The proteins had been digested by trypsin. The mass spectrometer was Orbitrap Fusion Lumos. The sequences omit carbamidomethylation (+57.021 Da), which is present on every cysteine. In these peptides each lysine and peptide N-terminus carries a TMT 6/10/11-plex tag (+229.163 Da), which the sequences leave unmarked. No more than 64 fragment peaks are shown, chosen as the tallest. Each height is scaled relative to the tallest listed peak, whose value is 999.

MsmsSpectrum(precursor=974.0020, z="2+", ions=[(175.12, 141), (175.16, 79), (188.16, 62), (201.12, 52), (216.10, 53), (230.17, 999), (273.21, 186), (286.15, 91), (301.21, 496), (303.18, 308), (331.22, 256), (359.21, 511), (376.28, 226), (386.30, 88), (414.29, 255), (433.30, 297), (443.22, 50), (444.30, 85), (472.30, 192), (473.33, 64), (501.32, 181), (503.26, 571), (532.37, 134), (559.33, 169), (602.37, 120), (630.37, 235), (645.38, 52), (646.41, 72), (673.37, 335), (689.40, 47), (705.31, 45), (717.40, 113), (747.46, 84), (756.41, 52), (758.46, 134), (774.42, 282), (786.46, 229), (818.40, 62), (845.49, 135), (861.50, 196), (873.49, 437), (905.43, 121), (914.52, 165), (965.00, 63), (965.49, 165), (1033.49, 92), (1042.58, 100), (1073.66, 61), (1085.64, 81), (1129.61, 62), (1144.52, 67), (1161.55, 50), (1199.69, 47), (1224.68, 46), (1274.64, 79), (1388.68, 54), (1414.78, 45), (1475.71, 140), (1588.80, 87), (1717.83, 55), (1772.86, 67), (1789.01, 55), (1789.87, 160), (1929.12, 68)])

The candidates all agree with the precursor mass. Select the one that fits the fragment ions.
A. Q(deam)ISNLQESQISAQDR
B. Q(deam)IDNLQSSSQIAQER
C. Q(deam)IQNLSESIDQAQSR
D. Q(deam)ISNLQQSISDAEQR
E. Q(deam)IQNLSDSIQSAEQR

Option D: Q(deam)ISNLQQSISDAEQR. The b and y ions that match come to 14 for A, 7 for B, 8 for C, 20 for D and 10 for E.

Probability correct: 99%
Marked peaks: y1 at 175.12 | int(IS) at 201.12 | int(QS) at 216.10 | cleaved tag at 230.17 | y2-NH3 at 286.15 | y2 at 303.18 | a1 at 331.22 | b1 at 359.21 | int(SNLQ) at 443.22 | a2 at 444.30 | b2 at 472.30 | y4 at 503.26 | b3 at 559.33 | a4 at 645.38 | b4 at 673.37 | y6 at 705.31 | a5 at 758.46 | b5 at 786.46 | y7 at 818.40 | y8 at 905.43 | b6 at 914.52 | precursor-H2O(2+) at 965.00 | precursor-NH3(2+) at 965.49 | y9 at 1033.49 | b7 at 1042.58 | b8 at 1129.61 | y10-NH3 at 1144.52 | y10 at 1161.55 | b9-H2O at 1224.68 | y11 at 1274.64 | y12 at 1388.68 | y13 at 1475.71 | y14 at 1588.80